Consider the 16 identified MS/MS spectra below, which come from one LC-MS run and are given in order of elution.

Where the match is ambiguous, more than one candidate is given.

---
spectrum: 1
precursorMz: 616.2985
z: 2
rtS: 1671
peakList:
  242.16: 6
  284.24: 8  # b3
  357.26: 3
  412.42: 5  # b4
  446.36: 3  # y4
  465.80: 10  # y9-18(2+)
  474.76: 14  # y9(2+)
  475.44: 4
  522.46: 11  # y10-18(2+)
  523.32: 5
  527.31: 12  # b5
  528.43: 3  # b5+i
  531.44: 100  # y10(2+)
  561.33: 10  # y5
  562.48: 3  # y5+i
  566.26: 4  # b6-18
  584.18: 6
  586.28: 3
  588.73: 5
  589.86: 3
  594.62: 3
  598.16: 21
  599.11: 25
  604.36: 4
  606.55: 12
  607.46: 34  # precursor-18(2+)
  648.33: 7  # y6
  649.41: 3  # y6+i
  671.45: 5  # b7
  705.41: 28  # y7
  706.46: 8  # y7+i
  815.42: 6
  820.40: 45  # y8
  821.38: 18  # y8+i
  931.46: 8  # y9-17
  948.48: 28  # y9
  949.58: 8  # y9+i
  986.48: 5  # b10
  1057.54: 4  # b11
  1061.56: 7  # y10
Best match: GILQDGSDEAAR (prob. 0.99)

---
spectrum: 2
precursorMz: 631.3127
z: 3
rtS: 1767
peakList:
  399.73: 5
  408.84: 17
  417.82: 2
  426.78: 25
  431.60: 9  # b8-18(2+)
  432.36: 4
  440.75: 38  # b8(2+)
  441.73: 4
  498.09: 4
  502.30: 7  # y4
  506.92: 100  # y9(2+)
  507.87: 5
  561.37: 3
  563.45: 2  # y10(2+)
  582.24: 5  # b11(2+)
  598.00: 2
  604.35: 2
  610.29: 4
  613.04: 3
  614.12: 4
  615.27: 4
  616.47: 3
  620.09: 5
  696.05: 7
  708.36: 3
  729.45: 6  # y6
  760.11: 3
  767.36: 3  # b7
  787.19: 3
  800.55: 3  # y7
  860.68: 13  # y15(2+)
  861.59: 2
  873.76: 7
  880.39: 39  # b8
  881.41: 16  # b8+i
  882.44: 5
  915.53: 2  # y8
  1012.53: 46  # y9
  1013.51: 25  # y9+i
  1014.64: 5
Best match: TAM(ox)KDM(ox)GLPDANIQQVK (prob. 0.99)

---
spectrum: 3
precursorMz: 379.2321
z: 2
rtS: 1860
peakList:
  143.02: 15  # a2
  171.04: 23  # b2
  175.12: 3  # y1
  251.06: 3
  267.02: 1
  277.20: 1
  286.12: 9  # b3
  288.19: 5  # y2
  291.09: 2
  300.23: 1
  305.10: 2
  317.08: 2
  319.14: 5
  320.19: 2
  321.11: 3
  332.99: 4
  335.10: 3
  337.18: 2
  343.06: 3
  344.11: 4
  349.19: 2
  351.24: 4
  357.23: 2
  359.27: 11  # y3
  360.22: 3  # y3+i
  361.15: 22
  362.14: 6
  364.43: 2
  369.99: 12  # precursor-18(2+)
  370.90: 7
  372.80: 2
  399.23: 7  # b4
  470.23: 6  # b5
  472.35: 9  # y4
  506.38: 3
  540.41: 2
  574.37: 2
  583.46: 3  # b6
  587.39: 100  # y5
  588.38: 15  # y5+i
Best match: AVDLALR (prob. 0.99)

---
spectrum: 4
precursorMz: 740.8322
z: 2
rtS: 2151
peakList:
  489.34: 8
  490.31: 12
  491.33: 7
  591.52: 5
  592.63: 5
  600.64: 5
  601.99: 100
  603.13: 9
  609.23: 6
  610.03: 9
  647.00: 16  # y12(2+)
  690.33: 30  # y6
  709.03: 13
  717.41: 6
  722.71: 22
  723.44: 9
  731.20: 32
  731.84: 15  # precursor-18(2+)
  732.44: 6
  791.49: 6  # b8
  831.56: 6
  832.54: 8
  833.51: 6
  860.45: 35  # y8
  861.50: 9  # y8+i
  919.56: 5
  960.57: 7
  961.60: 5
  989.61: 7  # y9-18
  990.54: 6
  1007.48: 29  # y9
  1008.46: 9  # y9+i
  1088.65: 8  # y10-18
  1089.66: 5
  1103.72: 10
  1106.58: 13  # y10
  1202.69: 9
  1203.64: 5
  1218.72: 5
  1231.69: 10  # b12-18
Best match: STGEVM(ox)GIDDDLGR (prob. 0.90)

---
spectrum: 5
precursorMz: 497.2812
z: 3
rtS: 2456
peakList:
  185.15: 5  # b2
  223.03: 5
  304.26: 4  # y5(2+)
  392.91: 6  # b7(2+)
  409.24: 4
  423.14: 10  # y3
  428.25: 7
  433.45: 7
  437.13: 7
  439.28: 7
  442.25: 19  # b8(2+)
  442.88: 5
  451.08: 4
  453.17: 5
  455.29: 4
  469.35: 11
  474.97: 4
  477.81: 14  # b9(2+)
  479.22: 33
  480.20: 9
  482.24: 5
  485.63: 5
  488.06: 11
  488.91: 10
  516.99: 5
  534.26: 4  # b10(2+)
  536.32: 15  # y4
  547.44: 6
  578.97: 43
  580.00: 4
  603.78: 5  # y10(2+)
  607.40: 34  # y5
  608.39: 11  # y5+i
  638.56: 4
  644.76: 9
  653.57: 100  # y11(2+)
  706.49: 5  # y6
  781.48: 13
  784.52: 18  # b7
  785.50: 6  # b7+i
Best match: ALVKEENVALFEK (prob. 0.99)

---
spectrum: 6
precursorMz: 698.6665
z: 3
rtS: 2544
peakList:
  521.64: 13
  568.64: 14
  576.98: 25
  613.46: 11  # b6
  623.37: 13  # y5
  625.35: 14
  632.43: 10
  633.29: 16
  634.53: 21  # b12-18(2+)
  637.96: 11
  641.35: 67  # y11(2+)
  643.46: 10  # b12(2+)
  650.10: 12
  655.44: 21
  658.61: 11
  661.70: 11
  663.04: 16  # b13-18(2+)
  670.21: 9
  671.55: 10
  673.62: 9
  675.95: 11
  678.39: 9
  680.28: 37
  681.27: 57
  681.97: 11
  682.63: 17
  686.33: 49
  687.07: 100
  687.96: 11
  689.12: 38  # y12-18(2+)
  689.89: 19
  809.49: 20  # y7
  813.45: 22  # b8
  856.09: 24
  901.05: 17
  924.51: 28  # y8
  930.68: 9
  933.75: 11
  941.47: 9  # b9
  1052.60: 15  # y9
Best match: IPSEGESIQTQDGEFTVEK (prob. 0.90)

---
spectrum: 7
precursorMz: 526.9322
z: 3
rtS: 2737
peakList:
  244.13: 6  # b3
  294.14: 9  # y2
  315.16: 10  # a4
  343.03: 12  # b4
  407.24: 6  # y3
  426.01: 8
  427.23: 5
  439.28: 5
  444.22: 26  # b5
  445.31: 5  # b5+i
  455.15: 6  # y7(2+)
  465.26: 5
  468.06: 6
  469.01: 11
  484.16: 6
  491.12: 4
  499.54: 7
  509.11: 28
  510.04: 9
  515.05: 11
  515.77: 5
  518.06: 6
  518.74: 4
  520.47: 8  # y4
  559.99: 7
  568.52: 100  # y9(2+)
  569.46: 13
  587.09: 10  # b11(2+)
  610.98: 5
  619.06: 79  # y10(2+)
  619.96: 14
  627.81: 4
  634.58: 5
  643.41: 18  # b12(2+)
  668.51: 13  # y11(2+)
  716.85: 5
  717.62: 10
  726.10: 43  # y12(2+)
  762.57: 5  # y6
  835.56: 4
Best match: GADVTPEM(ox)NQLLFK (prob. 0.99)

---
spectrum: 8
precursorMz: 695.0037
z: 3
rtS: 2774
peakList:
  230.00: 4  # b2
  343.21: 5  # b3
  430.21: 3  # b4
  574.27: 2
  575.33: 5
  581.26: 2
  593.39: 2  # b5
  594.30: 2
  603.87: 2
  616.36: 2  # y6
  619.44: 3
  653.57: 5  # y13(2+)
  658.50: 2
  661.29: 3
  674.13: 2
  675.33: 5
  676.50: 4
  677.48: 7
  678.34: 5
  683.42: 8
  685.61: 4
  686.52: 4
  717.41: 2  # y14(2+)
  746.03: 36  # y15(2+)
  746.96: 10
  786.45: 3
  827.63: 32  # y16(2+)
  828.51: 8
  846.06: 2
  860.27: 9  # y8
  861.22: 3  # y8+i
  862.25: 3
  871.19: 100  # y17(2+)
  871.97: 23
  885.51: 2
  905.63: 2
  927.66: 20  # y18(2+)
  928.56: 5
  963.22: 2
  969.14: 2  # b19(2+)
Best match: DNISYGKPGAGYDEIVDAAK (prob. 0.90)

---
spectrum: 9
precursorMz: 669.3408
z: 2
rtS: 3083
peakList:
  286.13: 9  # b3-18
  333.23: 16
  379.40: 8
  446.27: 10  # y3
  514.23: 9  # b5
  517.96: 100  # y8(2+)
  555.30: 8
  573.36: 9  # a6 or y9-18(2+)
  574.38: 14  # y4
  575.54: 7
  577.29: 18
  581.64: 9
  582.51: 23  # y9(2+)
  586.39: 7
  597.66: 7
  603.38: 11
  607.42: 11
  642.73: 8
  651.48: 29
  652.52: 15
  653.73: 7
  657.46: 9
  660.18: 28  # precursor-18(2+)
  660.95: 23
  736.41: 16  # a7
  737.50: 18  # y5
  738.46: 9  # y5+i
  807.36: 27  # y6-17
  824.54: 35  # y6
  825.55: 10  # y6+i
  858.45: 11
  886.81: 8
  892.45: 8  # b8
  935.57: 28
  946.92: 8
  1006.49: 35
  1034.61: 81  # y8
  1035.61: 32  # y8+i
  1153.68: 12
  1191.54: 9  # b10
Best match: SSEPLSYQWLK (prob. 0.99)

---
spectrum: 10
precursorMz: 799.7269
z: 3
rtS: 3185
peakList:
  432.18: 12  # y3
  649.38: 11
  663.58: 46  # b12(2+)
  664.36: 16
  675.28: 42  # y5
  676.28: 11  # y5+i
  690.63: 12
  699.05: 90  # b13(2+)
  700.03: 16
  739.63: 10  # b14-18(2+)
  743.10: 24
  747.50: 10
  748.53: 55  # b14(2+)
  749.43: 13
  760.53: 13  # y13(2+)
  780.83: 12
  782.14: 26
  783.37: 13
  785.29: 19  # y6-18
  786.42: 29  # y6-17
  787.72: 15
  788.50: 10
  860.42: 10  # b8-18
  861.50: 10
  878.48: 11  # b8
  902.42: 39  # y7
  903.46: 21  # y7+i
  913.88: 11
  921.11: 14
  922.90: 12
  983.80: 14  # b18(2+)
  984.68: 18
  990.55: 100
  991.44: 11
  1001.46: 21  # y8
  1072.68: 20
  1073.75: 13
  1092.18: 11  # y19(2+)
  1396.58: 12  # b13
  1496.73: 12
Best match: LTAYENSVYGNIAVVQNEEQR (prob. 0.90)

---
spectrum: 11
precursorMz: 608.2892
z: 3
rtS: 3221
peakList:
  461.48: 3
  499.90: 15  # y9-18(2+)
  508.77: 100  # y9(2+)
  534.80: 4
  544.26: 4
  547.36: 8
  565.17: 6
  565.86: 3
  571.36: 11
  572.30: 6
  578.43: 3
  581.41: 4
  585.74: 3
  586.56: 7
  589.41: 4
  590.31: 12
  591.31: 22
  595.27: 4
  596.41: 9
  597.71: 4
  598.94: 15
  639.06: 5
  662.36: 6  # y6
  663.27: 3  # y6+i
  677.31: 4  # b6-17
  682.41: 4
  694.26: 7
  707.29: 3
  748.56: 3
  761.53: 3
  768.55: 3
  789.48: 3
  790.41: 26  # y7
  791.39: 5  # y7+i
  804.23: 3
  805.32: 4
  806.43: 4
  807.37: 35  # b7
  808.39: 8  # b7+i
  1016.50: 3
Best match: FVGNEFIPEQDSGDLR (prob. 0.90)

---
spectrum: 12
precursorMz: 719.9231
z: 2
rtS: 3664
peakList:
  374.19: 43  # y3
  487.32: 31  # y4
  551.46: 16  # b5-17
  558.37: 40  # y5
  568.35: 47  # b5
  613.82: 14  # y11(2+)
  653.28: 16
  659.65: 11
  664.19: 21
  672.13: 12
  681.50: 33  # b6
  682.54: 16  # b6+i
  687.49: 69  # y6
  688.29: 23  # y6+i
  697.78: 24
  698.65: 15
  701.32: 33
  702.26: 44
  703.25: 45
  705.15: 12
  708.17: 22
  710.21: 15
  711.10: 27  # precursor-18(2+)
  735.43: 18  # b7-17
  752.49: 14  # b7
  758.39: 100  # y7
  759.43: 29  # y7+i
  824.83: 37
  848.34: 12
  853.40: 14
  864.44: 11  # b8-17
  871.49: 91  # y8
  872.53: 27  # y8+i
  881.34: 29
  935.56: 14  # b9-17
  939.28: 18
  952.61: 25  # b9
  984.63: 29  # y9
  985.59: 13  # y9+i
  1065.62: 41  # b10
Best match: LVNQLLAEAIQAR (prob. 0.99)

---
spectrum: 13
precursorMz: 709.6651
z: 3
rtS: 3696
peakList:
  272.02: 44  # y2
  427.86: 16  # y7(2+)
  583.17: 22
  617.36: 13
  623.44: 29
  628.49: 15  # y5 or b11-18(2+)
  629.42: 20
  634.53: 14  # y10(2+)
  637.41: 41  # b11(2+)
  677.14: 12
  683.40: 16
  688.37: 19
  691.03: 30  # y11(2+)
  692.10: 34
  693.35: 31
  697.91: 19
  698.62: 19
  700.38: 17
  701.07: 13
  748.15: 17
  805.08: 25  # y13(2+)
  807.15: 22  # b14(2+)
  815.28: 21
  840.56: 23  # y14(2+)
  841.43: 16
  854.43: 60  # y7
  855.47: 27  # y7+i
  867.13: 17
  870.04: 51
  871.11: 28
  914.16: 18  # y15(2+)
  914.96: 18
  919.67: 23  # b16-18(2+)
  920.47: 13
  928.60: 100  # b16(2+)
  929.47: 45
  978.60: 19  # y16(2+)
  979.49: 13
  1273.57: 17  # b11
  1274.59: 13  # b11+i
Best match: GNEM(ox)ADLLHEFPELQDPR (prob. 0.99)

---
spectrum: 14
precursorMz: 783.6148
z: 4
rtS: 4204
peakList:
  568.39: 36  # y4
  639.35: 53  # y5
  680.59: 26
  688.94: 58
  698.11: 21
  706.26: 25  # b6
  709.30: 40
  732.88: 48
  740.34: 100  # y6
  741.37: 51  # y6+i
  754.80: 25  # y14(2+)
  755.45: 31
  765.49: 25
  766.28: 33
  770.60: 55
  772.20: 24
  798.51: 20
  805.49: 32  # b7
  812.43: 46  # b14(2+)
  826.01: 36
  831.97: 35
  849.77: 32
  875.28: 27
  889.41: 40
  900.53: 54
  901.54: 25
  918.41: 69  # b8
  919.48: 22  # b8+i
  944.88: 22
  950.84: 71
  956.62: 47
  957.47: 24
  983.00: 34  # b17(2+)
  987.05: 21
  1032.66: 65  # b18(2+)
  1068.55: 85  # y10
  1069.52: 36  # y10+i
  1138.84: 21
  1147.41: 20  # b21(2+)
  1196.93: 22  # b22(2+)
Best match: TYPESQVLSEM(ox)DNLLNNVGGDVTATYER (prob. 0.90)

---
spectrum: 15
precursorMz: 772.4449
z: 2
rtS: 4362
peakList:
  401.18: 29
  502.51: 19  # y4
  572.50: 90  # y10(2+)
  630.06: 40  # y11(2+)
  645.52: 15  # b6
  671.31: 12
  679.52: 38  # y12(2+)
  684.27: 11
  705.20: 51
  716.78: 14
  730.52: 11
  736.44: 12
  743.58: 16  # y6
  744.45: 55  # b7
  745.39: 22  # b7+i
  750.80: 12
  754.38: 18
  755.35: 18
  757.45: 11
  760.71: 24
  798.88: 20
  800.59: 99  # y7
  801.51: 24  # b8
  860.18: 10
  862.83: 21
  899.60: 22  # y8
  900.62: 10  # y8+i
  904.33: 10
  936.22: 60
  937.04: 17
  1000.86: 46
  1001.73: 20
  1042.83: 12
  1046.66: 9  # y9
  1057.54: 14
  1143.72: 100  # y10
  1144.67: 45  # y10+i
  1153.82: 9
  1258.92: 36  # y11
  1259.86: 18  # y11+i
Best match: SVVDPFVGQLTILR (prob. 0.99)

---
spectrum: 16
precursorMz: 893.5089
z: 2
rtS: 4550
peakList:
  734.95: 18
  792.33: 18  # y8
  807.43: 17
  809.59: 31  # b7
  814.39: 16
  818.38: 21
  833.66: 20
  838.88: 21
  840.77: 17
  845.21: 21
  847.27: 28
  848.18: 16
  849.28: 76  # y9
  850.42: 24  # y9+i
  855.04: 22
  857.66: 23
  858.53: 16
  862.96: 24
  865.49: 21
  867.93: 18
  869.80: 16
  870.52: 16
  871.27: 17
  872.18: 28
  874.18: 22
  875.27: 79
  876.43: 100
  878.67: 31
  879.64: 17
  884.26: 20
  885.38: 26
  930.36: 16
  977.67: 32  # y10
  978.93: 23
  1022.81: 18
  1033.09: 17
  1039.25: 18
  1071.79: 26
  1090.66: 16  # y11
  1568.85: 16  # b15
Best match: DILIQLLQGGDFAALAK (prob. 0.90)

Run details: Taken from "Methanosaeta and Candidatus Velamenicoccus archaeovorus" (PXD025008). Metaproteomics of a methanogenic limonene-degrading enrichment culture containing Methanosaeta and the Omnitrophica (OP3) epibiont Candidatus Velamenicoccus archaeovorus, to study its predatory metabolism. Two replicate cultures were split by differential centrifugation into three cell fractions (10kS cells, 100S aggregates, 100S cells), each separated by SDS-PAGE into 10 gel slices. Recorded for this sample: run type: fraction series; organism: Methanosaeta and Candidatus Velamenicoccus archaeovorus (enrichment culture); material: cells; medium: methanogenic medium with limonene as carbon source; fraction: gel slice 01. Proteolytic enzyme: trypsin. Spectra were recorded on LTQ Orbitrap Velos using CID fragmentation. Fragment m/z values are accurate only to about 0.5.